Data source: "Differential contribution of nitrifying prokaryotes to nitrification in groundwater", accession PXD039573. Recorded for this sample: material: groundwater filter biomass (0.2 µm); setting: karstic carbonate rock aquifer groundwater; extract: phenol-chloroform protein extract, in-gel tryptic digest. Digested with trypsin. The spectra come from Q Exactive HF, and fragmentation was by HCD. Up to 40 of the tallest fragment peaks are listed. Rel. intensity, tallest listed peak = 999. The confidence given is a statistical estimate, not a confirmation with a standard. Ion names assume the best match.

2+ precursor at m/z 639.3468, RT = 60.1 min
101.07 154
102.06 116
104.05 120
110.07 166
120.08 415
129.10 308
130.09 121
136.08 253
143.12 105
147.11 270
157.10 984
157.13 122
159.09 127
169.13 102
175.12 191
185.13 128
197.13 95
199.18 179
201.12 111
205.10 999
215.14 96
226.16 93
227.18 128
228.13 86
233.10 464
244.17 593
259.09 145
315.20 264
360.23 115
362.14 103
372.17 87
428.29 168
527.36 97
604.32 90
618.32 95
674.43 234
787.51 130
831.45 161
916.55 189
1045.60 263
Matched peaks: no assignments
Candidates: not identified
Precursor neutral mass: 1276.679 Da